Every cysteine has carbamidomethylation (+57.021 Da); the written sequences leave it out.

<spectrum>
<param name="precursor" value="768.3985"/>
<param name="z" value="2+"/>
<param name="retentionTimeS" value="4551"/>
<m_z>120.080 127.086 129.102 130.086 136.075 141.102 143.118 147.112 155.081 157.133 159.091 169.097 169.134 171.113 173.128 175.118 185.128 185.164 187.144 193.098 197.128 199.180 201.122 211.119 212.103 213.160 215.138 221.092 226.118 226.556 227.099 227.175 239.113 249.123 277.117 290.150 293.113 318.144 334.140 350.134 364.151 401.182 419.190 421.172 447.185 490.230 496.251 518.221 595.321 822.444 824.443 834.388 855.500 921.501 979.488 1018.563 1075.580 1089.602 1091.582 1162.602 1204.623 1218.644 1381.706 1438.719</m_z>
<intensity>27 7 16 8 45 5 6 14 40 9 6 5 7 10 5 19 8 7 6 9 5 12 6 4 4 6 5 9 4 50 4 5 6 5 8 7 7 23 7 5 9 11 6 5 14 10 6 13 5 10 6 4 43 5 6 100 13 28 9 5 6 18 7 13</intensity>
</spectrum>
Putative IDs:
* PGYEAPVNLVYSAR - 0.99
Elemental formula: C70H106N18O21
Intensity explained: 56%
Cleavages seen: 9 of 13
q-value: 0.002
Precursor neutral mass: 1534.782 Da
Peptide ends: one end was not made by the enzyme
Order taken from the database: P6-V7, N8-L9, Y11-A13
Identified fragments: 175.118 y1 +R | 496.251 y4 +YSA | 595.321 y5 +V | 822.444 y7 +NL | 1018.563 y9 +PV | 1089.602 y10 +A | 1218.644 y11 +E | 1381.706 y12 +Y | 1438.719 y13 +G | 155.081 b2 +PG | 318.144 b3 +Y | 447.185 b4 +E | 518.221 b5 +A | 127.086 a2 | 290.150 a3 | 419.190 a4 | 490.230 a5 | 141.102 int AP-CO | 169.097 int AP | 169.134 int PV-CO | 185.164 int LV-CO | 193.098 int GY-CO | 197.128 int PV | 213.160 int LV | 221.092 int GY | 293.113 int YE | 350.134 int GYE | 364.151 int YEA | 421.172 int GYEA | 136.075 Imm-Y

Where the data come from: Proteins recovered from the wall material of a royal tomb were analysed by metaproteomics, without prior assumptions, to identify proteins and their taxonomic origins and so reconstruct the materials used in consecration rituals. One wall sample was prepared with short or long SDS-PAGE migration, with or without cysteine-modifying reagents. Experimental condition: material: tomb wall material. For digestion, trypsin was used. Data acquired on Orbitrap Exploris 480.